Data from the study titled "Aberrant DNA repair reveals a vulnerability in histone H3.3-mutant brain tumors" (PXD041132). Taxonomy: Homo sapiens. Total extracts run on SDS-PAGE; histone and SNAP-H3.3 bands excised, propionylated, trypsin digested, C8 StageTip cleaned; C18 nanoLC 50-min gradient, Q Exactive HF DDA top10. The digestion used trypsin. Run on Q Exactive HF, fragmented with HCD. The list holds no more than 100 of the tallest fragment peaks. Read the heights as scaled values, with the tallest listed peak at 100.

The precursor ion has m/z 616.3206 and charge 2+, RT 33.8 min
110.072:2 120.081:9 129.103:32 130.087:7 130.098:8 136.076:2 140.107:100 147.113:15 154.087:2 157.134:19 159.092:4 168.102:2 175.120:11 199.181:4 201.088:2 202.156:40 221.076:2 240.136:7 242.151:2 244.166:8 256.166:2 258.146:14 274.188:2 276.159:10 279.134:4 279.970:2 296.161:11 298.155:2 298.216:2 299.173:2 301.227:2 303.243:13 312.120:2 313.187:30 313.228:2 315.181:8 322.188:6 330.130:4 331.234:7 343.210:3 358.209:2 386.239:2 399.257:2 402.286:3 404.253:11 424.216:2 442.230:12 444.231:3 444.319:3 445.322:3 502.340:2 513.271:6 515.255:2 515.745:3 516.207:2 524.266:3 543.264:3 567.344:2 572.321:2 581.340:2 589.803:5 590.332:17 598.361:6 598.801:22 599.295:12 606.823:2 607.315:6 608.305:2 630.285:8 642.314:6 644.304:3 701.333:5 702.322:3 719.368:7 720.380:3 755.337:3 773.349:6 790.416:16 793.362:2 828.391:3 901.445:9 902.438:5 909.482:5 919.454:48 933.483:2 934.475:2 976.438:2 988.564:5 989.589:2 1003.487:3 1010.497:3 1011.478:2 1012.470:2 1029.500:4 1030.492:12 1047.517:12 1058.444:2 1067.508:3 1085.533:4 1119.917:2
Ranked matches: {"K(+56.03)QEAEWKEK": "90%"}
Modifications: propionylation on K1 | Theoretical neutral mass: 1230.6245 Da | Precursor mass error: +1.8 ppm | Matched intensity: 48% | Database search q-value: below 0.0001
Interpreted peaks: 129.10 y1-H2O, 130.09 y1-NH3, 147.11 y1, 157.13 a1, 159.09 W immonium, 201.09 int(EA), 258.15 y2-H2O, 276.16 y2, 296.16 b2-NH3, 312.12 int(EAE-H2O), 313.19 b2, 315.18 int(WK), 330.13 int(EAE), 386.24 y3-H2O, 404.25 y3, 424.22 b3-H2O, 442.23 b3, 513.27 b4, 515.26 y8-H2O++, 515.75 y8-NH3++, 516.21 int(EAEW), 524.27 y8++, 543.26 b8++, 572.32 y4-H2O, 590.33 y4, 607.32 parent-H2O++, 642.31 b5, 719.37 y5, 790.42 y6, 828.39 b6, 901.45 y7-H2O, 902.44 y7-NH3, 919.45 y7, 1029.50 y8-H2O, 1030.49 y8-NH3, 1047.52 y8, 1067.51 b8-H2O, 1085.53 b8